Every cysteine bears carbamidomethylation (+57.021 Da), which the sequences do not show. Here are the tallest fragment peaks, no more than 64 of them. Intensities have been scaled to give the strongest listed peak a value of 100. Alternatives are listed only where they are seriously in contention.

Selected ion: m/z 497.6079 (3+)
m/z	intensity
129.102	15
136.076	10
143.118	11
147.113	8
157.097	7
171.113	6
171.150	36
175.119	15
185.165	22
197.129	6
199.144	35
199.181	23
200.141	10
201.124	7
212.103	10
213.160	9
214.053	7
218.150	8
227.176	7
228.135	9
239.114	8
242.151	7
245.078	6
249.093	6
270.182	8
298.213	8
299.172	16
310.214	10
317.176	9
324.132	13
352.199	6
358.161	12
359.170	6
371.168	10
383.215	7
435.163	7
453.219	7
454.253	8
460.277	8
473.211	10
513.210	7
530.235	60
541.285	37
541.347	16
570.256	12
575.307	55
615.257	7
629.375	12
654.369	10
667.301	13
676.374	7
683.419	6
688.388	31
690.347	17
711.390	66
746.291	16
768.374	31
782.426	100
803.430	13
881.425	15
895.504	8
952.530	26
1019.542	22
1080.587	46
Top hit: IKFDEGLIDELAK
ID confidence: 90%
Elemental formula: C68H111N15O22
Calculated monoisotopic mass: 1489.8028 Da
Precursor error: -0.6 ppm
Cleavages seen: 6 of 12
Source protein: Uncharacterized protein (g.24034, A0A1B6ETI4)
Location: 468-480
Measured neutral mass: 1489.802 Da
Marked peaks:
147.113 → y1
218.150 → y2
460.277 → y4
575.307 → y5
688.388 → y6
690.347 → b6
803.430 → b7
129.102 → y1-H2O
200.141 → y2-H2O
201.124 → y2-NH3

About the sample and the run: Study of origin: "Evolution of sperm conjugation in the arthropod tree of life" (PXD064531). Sample details: organism: Cuerna striata; material: spermatostyles (pooled from several males); extract: SDS-PAGE gel slice, in-gel tryptic digest; fraction: gel slice 3. The digest was prepared with trypsin. Source instrument: Orbitrap Fusion Lumos.